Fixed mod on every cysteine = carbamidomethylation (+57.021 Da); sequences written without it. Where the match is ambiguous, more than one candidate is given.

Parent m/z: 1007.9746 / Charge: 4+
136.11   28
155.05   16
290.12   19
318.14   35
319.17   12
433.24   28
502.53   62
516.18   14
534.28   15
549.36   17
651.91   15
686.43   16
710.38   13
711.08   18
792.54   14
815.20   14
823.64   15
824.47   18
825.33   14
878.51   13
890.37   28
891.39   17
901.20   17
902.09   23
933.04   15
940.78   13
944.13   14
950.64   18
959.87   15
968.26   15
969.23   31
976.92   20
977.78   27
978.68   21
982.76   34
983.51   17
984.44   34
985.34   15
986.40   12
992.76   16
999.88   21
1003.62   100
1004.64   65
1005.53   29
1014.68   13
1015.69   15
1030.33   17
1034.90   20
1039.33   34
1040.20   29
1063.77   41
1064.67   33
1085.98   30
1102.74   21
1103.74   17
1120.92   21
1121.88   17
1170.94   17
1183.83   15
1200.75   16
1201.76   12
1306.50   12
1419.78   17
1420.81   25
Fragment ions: 136.11: imm Y; 502.53: y9++; 549.36: y5; 651.91: y18+++; 686.43: y6; 901.20: b16++; 944.13: y26+++; 968.26: y18-H2O++; 982.76: b17++; 1003.62: y9; 1030.33: b18-H2O++; 1039.33: b18++; 1102.74: y10; 1103.74: y10 isotope; 1200.75: b10; 1201.76: b10 isotope; 1419.78: y13
Candidate: EFSHM[Oxidation]LSRPVPGYEPGYIPGYDTPGYVPGYHGPGYR (fairly confident, 90%)
Mods: oxidation on M5 | Formula: C187H258N46O53S | Backbone bonds with an ion: 9 of 35 | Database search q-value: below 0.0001 | Observed mass: 4027.869 Da | Order not fixed by the main ion series: E1-V10, P11-G16, P19-T23, P24-Y26, P28-Y30, G32-R36

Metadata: Enzyme used for proteolysis: trypsin. These spectra were measured on Orbitrap Eclipse. Fragments were measured at unit resolution, so match them within 0.5 m/z.